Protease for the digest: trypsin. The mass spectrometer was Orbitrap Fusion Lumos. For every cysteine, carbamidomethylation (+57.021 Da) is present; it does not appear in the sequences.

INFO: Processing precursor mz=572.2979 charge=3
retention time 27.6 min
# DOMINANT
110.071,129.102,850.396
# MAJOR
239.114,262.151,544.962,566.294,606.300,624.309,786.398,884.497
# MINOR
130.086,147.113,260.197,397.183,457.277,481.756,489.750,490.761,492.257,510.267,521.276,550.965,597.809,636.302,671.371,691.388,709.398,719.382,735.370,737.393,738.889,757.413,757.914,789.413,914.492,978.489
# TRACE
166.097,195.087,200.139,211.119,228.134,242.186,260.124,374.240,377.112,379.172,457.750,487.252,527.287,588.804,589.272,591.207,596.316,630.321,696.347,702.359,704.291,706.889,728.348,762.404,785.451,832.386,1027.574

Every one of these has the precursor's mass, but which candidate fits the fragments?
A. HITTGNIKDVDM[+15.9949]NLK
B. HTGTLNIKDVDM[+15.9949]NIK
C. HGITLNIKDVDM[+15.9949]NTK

HTGTLNIKDVDM[+15.9949]NIK, choice B. Matching b and y ions: 16 for A, 19 for B and 3 for C.

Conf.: 0.99
Ion assignments: 110.071 imm H; 129.102 y1-H2O; 850.396 y7; 624.309 b6; 786.398 y7-CH4SO; 239.114 b2; 566.294 precursor-H2O+++; 606.300 b6-H2O; 737.393 b7; 978.489 y8; 147.113 y1; 550.965 precursor-CH4SO+++; 719.382 b7-H2O; 914.492 y8-CH4SO; 510.267 b5; 521.276 y4; 738.889 y13++; 735.370 y6; 789.413 y14++; 457.277 y4-CH4SO; 757.914 y14-CH4SO++ isotope; 397.183 b4; 130.086 y1-NH3; 636.302 y5; 757.413 y14-CH4SO++; 671.371 y6-CH4SO; 481.756 b9-H2O++; 489.750 y8++; 709.398 a7; 492.257 b5-H2O; 597.809 b11++; 490.761 b9++; 260.197 y2; 457.750 y8-CH4SO++; 706.889 y13-CH4SO++; 379.172 b4-H2O; 228.134 int LN; 832.386 y7-H2O; 588.804 b11-H2O++; 260.124 int TGT; 211.119 a2; 200.139 int LN-CO; 242.186 y2-H2O; 374.240 y3; 728.348 b13++; 377.112 int DM[+15.9949]N; 596.316 a6; 1027.574 y9-CH4SO